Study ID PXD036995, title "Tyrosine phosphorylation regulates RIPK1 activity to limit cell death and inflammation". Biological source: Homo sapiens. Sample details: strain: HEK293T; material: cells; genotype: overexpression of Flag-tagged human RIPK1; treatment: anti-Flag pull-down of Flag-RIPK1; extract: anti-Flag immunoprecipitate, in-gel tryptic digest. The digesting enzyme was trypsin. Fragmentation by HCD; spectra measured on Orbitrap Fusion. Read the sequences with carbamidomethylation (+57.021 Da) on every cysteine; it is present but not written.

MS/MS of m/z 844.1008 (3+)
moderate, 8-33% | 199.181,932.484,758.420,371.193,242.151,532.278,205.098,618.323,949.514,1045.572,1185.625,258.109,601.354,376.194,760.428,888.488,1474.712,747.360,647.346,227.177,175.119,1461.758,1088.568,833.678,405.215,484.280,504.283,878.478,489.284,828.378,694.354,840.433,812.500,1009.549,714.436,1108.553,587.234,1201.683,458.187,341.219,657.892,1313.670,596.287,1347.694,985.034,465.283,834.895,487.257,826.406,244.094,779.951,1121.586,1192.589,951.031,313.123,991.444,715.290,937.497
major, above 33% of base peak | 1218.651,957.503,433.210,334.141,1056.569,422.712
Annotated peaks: 957.50 is y8 | 1056.57 is y9 | 422.71 is y7 2+ | 371.19 is b3 | 242.15 is b2 | 618.32 is y5 | 1185.63 is y10 | 376.19 is y3 | 760.43 is b6 | 888.49 is b7 | 1474.71 is b12 | 747.36 is y6 | 647.35 is b5 | 175.12 is y1 | 1088.57 is b9 | 405.22 is internal YLQ | 484.28 is b4 | 489.28 is y4 | 458.19 is internal QAEE | 1313.67 is y11 | 826.41 is y7-H2O
Peptide candidates:
* LQEIYLQAEEQEVLPEELSNR | firm
Modified residues: none; Formula: C110H176N28O40; Calculated monoisotopic mass: 2529.2599 Da; Bond coverage: 17 of 20; Source protein: Uncharacterized protein CXorf38 (CXorf38, Q8TB03); Protein positions: 251-271; Observed mass: 2529.281 Da; Stretches of unproven order: L1-Q2, A8-E9, S19-N20
Likely co-fragmented peptide: IINEPTAAAIAYGLDR (2+), giving 227.18 is b2 | 341.22 is b3 | 694.35 is y6 | 878.48 is y8 | 949.51 is y9 | 1218.65 is y12 | 1347.69 is y13